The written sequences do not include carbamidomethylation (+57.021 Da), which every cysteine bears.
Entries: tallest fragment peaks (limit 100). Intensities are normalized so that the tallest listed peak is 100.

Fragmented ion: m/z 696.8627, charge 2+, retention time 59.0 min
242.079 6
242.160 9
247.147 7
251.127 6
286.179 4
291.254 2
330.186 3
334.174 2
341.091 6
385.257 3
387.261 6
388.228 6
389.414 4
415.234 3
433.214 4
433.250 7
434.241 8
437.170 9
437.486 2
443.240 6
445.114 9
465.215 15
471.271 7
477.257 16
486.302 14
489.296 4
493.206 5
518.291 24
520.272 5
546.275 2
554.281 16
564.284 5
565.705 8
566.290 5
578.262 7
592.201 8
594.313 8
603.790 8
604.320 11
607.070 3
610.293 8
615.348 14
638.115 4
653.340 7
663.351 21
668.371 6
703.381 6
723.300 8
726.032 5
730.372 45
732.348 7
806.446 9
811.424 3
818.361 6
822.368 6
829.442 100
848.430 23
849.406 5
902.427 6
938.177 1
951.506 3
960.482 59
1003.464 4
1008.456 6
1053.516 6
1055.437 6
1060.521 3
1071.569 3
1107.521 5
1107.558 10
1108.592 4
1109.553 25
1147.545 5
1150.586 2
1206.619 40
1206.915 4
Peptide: SVVFMVDETPIR 99%
PTMs: none | Mass error: -0.7 ppm | Cleavages seen: 9 of 11 | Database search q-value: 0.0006 | Precursor neutral mass: 1391.711 Da | Order not shown by the fragments: P10-R12
Fragment ions: 385.257 y3 +PIR, 486.302 y4 +T, 615.348 y5 +E, 730.372 y6 +D, 829.442 y7 +V, 960.482 y8 +M, 1107.558 y9 +F, 554.281 y9²⁺, 1206.619 y10 +V, 653.340 y11²⁺ +V, 286.179 b3 +SVV, 433.250 b4 +F, 564.284 b5 +M, 663.351 b6 +V, 1008.456 b9 +DET, 811.424 y7-H2O, 415.234 b4-H2O, 546.275 b5-H2O

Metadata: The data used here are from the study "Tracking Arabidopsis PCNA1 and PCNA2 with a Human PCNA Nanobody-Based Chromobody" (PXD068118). Sample source (organism): Arabidopsis thaliana. Experimental condition: material: flower buds; treatment: pull-down with RFP-Trap; extract: formaldehyde cross-linked RFP-Trap immunoprecipitate. The protease used was trypsin. Tandem mass spectra were obtained on timsTOF Pro 2.